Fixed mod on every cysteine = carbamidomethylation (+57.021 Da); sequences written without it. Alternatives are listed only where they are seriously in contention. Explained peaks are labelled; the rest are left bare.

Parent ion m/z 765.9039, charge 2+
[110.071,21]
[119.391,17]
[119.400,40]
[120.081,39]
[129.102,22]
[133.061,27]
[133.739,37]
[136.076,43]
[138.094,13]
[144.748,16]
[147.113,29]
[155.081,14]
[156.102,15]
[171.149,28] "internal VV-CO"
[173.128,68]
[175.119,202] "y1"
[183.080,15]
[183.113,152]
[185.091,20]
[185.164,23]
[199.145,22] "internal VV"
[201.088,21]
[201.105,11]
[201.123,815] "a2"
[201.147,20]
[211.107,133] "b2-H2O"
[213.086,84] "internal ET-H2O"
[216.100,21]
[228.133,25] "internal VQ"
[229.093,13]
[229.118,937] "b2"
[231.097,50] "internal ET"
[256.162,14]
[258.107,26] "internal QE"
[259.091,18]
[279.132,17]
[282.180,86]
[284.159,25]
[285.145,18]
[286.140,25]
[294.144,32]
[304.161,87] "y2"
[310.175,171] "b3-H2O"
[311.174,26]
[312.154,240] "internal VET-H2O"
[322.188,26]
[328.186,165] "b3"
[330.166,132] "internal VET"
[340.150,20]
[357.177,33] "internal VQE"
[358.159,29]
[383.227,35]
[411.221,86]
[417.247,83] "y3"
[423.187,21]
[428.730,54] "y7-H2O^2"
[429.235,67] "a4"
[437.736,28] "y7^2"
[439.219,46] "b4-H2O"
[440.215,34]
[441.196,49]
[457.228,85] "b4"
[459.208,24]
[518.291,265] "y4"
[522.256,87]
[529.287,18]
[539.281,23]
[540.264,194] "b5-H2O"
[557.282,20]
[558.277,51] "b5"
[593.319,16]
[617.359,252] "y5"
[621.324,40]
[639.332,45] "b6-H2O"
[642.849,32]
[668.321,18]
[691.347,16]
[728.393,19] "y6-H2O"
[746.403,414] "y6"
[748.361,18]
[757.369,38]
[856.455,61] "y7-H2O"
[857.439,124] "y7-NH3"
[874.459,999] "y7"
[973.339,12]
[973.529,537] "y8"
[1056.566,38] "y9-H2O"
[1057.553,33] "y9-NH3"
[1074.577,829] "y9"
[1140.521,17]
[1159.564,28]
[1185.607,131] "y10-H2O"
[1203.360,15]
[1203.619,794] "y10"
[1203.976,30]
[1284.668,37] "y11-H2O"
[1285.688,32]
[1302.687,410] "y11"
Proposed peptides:
1) EVVETVQEVTLER (0.99)
Modifications: none; Error: -0.3 ppm; Share of listed intensity explained: 83%; Bond coverage: 11 of 12; From protein: Gasdermin-A (GSDMA, Q96QA5); Residues: 155-167

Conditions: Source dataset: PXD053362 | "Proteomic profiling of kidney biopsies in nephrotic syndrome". Sample organism: Homo sapiens. Recorded for this sample: material: laser-microdissected kidney biopsy tissue (FFPE); clinical group: idiopathic nephrotic syndrome. Proteolysis was carried out with trypsin. Peptides were fragmented with HCD and the spectra were recorded on Orbitrap Exploris 480.